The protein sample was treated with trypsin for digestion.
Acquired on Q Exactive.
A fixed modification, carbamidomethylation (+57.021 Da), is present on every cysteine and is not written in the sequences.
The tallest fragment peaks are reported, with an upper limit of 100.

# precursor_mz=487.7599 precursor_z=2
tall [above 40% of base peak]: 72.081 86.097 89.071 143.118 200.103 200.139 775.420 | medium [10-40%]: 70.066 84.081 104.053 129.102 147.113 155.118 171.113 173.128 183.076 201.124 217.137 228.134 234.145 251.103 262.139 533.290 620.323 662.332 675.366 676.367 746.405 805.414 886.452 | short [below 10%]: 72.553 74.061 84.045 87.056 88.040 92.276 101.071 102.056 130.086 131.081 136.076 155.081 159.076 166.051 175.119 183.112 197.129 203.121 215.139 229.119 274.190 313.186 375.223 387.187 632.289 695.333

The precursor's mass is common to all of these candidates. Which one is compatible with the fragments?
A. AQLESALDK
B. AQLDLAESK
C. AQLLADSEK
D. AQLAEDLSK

Candidate A.

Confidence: 99%
Assignments:
E-18 immonium 84.045
K-17 immonium 84.081
L/I immonium 86.097
D immonium 88.040
Q immonium 101.071
E immonium 102.056
y1-18 129.102
y1-17 130.086
y1 147.113
b2-17 183.076
b2 200.103
y2 262.139
b3 313.186
y3 375.223
internal SALD 387.187
y5 533.290
y6 662.332
y7 775.420
y8-17 886.452